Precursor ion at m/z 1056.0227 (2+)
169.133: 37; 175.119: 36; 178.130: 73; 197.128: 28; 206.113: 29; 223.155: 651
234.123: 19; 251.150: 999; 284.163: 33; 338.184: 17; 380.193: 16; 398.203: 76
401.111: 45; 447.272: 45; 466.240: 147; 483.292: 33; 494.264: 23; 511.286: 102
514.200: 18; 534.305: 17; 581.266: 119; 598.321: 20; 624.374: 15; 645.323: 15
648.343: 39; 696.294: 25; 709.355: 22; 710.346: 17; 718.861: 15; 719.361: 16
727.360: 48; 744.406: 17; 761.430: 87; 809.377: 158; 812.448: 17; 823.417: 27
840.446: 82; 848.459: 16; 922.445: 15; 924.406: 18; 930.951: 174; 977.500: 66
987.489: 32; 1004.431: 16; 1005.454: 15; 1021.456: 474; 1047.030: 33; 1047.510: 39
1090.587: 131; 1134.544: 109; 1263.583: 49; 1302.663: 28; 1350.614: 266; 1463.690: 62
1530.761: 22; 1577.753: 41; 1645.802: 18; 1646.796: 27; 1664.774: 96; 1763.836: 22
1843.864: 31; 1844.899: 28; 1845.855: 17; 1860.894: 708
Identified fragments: b2 = 251.15, y16 = 1860.89, a2 = 223.16, y8 = 1021.46, y11 = 1350.61, y16++ = 930.95, y6 = 809.38, y3 = 466.24, b10 = 1090.59, y4 = 581.27, y9 = 1134.54, internal-PVSNI = 511.29, y14 = 1664.77, b7 = 761.43, internal-PVSN = 398.20, b9 = 977.50, y12 = 1463.69, y10 = 1263.58, b4 = 447.27, y13 = 1577.75, p-NH3++ = 1047.51, b6 = 648.34, internal-PV-CO = 169.13, y1 = 175.12, y17++ = 987.49, y16-NH3 = 1843.86, internal-PV = 197.13, b12 = 1302.66, b15 M+1 = 1646.80, y5 = 696.29, b14 = 1530.76, y15 = 1763.84, internal-PVSNIS = 598.32, y7 = 924.41, b15 = 1645.80, b5 = 534.31, y2 = 338.18, b7-NH3 = 744.41, b8 = 848.46, y8-NH3 = 1004.43, y16-NH3++ = 922.45
Candidate sequences:
* HLPVSNISEIPDLDDQYR, almost certain, 99%
Modifications: none | Mass error: -1.1 ppm | Backbone bonds with an ion: 17 of 17 | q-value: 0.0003 | Measured neutral mass: 2110.031 Da | Residues whose order the peaks leave open: none

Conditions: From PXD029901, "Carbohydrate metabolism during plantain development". The sample originates from Musa AAB Group. Sample conditions: material: fruit pulp; extract: phenol extraction, ammonium acetate precipitation, tryptic digest. The digest was prepared with trypsin. Mass spectrometer used: Q Exactive.